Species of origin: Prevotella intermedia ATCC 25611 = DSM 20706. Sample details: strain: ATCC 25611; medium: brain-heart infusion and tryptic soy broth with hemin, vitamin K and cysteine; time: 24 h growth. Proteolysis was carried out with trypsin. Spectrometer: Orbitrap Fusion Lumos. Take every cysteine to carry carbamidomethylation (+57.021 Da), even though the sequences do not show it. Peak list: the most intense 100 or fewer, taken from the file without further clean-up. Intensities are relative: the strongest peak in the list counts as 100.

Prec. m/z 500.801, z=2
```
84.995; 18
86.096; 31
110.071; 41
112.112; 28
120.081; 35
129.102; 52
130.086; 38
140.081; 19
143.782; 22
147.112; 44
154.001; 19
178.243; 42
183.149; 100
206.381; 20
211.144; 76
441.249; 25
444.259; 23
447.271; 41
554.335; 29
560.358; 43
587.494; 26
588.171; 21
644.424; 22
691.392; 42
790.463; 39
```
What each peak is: {"147.112": "y(1)", "441.249": "y(3)", "554.335": "y(4)", "691.392": "y(5)", "790.463": "y(6)", "211.144": "b(2)", "447.271": "b(4)", "560.358": "b(5)", "129.102": "y(1)-18", "130.086": "y(1)-17", "112.112": "a(1)", "183.149": "a(2)", "86.096": "Imm-L/I", "110.071": "Imm-H", "120.081": "Imm-F"}
Candidate sequences: {"[Delta:H(2)C(2)]-LAVHLFFK": "fair, 80%"}